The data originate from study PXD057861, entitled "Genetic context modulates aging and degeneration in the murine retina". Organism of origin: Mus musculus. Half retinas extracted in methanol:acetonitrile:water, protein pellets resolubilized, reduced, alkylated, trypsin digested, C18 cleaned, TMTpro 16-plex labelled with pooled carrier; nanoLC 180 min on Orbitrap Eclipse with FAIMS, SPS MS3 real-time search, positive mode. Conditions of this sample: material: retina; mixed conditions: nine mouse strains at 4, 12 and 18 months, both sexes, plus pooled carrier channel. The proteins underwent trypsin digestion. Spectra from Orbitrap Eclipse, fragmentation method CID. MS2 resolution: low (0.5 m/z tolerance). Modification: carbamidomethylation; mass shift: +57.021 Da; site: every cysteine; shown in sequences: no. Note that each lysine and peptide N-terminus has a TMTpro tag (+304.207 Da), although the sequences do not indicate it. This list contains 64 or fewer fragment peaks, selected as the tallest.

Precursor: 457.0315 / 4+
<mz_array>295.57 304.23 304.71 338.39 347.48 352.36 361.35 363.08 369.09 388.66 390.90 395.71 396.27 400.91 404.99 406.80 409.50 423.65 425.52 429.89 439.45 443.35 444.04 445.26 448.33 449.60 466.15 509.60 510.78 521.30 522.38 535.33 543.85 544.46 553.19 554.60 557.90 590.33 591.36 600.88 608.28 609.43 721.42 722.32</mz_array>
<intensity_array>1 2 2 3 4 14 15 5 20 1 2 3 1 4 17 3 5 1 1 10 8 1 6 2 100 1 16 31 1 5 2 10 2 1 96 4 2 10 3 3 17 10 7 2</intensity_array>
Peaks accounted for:
409.50 → y4^2
466.15 → y5^2 +L
509.60 → y6^2 +S
553.19 → y7^2 +S
369.09 → y7^3
521.30 → b2 +TD
608.28 → b3 +S
721.42 → b4 +L
361.35 → b4^2
404.99 → b5^2 +S
448.33 → b6^2 +S
590.33 → b3-H2O
395.71 → b5-H2O^2
439.45 → b6-H2O^2
522.38 → b2 isotope
591.36 → b3-H2O isotope
722.32 → b4 isotope
Proposed sequence: TDSLSSLRPIK - 99%
Mass error: +0.2 ppm; Matched intensity: 78%; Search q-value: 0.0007; Protein: Beta-crystallin B2 (Crybb2, P62696); Species: Mus musculus